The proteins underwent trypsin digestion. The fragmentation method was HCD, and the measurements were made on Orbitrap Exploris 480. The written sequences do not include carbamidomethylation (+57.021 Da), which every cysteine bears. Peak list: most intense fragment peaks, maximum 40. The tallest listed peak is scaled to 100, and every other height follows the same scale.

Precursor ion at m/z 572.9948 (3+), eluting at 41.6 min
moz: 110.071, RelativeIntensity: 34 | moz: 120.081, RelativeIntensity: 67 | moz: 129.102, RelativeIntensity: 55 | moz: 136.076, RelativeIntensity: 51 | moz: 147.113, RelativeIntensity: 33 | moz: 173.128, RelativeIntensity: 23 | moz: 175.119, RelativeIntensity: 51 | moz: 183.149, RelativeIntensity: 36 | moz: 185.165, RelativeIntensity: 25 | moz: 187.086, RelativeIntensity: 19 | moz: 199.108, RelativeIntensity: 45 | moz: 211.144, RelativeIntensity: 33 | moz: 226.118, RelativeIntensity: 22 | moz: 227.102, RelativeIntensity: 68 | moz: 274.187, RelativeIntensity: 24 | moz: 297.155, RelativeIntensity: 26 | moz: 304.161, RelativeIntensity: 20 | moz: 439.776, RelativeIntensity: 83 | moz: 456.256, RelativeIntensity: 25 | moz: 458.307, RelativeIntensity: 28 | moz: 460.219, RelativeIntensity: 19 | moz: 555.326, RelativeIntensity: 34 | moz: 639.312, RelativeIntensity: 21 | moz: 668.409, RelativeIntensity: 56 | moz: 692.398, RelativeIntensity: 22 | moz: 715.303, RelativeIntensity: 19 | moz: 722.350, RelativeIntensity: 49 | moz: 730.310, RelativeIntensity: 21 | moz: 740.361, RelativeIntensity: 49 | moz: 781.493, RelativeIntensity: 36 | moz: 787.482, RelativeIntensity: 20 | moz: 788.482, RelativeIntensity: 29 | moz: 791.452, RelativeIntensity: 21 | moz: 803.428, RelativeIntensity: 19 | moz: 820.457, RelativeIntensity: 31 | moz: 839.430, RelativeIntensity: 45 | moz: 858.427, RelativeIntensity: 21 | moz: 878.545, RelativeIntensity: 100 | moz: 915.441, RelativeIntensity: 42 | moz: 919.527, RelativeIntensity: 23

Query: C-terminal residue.
Lysine (K)

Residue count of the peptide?
The peptide is 15 residues long.

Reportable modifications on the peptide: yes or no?
No, nothing to report.

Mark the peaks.
147.113 y1 +K | 456.256 y4 +HAT | 555.326 y5 +V | 668.409 y6 +L | 781.493 y7 +L | 878.545 y8 +P | 439.776 y8++ | 639.312 b5 | 740.361 b6 +T | 839.430 b7 +V | 129.102 y1-H2O | 722.350 b6-H2O | 183.149 internal PL-CO | 211.144 internal PL | 110.071 imm(H) | 120.081 imm(F) | 136.076 imm(Y)

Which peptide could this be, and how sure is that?
KFEYATVPLLVHATK - 0.99

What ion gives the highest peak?
The peak at m/z 878.545 is assigned to y8, which represents the last 8 residues (PLLVHATK), charge 1+.